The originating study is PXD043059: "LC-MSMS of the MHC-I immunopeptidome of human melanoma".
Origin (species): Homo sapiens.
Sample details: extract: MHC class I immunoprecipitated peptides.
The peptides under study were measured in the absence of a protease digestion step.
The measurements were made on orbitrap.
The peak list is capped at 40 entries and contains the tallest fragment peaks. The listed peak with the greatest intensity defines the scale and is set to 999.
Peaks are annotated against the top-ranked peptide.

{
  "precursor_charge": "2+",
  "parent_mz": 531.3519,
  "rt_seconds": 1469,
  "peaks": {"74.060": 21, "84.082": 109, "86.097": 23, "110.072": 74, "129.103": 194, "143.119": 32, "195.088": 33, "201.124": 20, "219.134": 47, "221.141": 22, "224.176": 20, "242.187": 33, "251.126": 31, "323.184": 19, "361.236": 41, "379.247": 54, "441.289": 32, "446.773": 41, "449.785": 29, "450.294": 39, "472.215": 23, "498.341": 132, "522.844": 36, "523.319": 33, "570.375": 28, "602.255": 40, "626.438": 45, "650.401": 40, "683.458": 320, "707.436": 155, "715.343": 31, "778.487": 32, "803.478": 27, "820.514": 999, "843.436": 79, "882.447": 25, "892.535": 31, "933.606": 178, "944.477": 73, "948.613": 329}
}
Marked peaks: 498.341 = y4; 626.438 = y5; 683.458 = y6; 820.514 = y7; 933.606 = y8; 242.187 = b2; 379.247 = b3; 224.176 = b2-H2O; 361.236 = b3-H2O; 522.844 = prec-NH3++; 195.088 = internal HG; 323.184 = internal HGK; 84.082 = imm. K-NH3; 86.097 = imm. L/I; 110.072 = imm. H
Putative peptide: KLHGKPIRI [99%]
Modifications: none
Calculated mass: 1060.6869 Da
Precursor error: +2.2 ppm
Explained intensity: 59%
Protein: Polypyrimidine tract-binding protein 1 (PTBP1, P26599)
Protein positions: 424-432
Protein's organism: Homo sapiens
Neutral mass: 1060.689 Da
Residues whose order the peaks leave open: P6-I9
Another precursor seems to contribute: SENRDLKTV (2+, m/z 531.28): 219.134 = y2; 602.255 = b5; 715.343 = b6; 843.436 = b7; 944.477 = b8